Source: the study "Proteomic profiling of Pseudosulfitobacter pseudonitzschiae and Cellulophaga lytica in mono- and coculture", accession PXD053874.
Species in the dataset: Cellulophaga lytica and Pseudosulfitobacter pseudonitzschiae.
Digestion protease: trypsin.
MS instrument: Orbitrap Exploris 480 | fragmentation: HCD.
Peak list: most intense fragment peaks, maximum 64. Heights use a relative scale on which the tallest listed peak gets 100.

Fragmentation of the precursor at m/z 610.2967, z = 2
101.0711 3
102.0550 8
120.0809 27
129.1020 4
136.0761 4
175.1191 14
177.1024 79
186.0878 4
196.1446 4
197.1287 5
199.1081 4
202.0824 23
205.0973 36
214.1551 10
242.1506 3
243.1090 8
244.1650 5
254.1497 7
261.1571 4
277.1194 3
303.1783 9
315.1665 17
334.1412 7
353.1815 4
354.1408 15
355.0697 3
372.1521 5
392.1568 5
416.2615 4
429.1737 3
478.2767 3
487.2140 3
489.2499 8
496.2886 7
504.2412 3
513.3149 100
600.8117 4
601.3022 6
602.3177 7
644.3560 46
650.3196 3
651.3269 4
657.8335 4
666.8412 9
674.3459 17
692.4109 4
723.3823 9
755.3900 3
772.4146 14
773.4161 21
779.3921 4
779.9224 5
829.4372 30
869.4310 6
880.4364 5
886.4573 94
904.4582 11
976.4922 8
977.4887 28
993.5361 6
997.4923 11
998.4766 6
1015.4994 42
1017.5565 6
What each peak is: y1+ +R (175.1191); y2+ +Q (303.1783); y3+ +L (416.2615); y4+ +P (513.3149); y5+ +M (644.3560); y6+ +Q (772.4146); y7+ +G (829.4372); y8+ +G (886.4573); y9+ +E (1015.4994); b2+ +GF (205.0973); b3+ +E (334.1412); y4-NH3+ (496.2886); y6-NH3+ (755.3900); y8-NH3+ (869.4310); y9-H2O+ (997.4923); y9-NH3+ (998.4766); a2+ (177.1024); int(GQ) (186.0878); int(LQ-CO) (214.1551); int(LQ) (242.1506); int(GGQ) (243.1090); int(FE) (277.1194); int(EGGQ) (372.1521); imm(Q) (101.0711); imm(E) (102.0550); imm(F) (120.0809)
Ranked matches:
  GFEGGQMPLQR	0.90
PTMs: none | Theoretical neutral mass: 1218.5815 Da | Mass error: -2.2 ppm | Matched intensity: 67% | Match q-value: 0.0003 | Protein match: Large ribosomal subunit protein uL15 (rplO, F0RF11) | Protein positions: 50-60 | Species: Cellulophaga lytica | Observed mass: 1218.579 Da | Cleavage: one end was not made by the enzyme